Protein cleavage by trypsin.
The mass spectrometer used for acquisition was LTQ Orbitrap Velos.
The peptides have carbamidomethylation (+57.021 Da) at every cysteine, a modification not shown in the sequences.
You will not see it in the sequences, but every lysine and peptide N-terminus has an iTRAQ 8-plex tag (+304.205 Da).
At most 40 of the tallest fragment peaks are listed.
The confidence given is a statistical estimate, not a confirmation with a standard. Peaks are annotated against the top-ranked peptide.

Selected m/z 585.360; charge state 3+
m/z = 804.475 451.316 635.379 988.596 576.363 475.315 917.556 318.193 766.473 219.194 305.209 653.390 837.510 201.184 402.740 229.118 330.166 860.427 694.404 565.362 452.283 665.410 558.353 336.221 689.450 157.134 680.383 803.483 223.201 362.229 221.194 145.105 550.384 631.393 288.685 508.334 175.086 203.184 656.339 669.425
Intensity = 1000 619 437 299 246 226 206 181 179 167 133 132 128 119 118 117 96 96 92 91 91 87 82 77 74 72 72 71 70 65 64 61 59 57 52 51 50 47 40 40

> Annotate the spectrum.
| m/z | ion |
|---|---|
| 451.316 | y_1 |
| 653.390 | y_2 |
| 766.473 | y_3 |
| 837.510 | y_4 |
| 362.229 | b_1 |
| 475.315 | b_2 |
| 576.363 | b_3 |
| 689.450 | b_4 |
| 804.475 | b_5 |
| 917.556 | b_6 |
| 988.596 | b_7 |
| 635.379 | y_2-18 |
| 558.353 | b_3-18 |
| 229.118 | internal ID |
| 330.166 | internal TID |
| 305.209 | intact tag |

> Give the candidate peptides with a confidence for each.
GITIDIALW(ox)K
Certainty: 90%

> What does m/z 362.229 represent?
The identity of the m/z 362.229 peak is b_1: the first residue (G), charge 1+.

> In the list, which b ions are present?
b1, b2, b3, b4, b5, b6 and b7.